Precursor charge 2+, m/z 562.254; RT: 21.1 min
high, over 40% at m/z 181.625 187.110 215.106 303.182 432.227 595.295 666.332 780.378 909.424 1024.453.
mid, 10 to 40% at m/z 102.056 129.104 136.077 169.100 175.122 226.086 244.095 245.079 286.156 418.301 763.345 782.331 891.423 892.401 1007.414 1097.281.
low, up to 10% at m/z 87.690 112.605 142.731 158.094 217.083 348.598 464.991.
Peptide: VDENAYEQR (confidence 99%)
Modifications: none
Chemical formula: C46H70N14O19
Theoretical neutral mass: 1122.4942 Da
Explained intensity: 77%
Backbone bonds with an ion: 8 of 8
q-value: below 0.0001
Neutral mass: 1122.493 Da
Stretches of unproven order: none
Matched peaks:
102.056  imm(E)
136.077  imm(Y)
158.094  y(1)-NH3
175.122  y(1)
187.110  a(2)
215.106  b(2)
245.079  DE internal
286.156  y(2)-NH3
303.182  y(2)
432.227  y(3)
595.295  y(4)
666.332  y(5)
763.345  y(6)-NH3
780.378  y(6)
892.401  y(7)-NH3
909.424  y(7)
1007.414  y(8)-NH3
1024.453  y(8)

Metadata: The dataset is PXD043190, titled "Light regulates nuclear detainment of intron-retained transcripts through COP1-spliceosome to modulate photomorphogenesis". Derived from Arabidopsis thaliana. The sample: genotype: DCS1 overexpression (YFP tag); treatment: immunoprecipitation bait DCS1 (YFP tag). The enzyme used for digestion was trypsin. Measured on Orbitrap Fusion (HCD).